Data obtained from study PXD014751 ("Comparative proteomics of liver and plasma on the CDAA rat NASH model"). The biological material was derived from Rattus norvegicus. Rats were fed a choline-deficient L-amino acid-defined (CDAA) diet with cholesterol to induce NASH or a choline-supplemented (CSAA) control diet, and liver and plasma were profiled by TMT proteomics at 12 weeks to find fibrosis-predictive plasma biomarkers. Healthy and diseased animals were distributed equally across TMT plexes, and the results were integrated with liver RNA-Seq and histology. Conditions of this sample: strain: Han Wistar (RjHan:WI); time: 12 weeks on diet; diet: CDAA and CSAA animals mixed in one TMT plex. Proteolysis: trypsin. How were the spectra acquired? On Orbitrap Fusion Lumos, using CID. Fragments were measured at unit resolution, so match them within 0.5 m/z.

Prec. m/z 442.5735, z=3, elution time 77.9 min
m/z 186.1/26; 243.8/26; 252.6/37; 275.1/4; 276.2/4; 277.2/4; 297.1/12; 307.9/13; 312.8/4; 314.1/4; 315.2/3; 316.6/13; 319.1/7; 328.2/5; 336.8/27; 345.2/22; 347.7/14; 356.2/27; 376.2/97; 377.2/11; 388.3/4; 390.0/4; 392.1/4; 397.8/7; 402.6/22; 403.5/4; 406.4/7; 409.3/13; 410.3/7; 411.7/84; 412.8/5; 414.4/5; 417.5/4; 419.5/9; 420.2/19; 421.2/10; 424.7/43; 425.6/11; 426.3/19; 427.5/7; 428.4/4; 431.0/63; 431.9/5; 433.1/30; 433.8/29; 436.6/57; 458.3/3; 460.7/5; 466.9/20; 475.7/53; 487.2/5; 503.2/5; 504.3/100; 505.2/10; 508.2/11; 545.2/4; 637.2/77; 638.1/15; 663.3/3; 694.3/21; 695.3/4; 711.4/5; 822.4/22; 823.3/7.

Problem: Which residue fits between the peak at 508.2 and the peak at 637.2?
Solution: Observed difference: 129.0. Matching residue: glutamate (E). Residue mass: 129.0.

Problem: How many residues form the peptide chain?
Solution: 7 amino acid residues.

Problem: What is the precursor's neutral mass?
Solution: Taking the proton mass 1.00728 off the m/z and then multiplying by 3 gives 1324.699 Da.

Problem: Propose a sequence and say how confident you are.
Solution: (tmt)-DYEGQQK(tmt) (secure, 99%)

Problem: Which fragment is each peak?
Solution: 504.3 (y2) | 376.2 (y1) | 411.7 (b5(2+)) | 637.2 (b3) | 436.6 (p-H2O(3+)) | 475.7 (b6(2+)) | 252.6 (y2(2+)) | 402.6 (b5-H2O(2+)) | 345.2 (b1 or y4(2+)) | 822.4 (b5) | 694.3 (b4) | 466.9 (b6-H2O(2+)) | 638.1 (b3 M+1) | 347.7 (b4(2+)) | 316.6 (y3(2+)) | 508.2 (b2) | 377.2 (y1 M+1) | 505.2 (y2 M+1) | 823.3 (b5 M+1) | 487.2 (y2-NH3) | 695.3 (b4 M+1)

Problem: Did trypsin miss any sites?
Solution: No, none.

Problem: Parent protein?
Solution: Fibrinogen alpha chain (Fga, P06399), residues 197 to 203.

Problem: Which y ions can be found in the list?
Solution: y1, y2 and y3.

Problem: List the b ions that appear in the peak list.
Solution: b2, b3, b4, b5 and b6.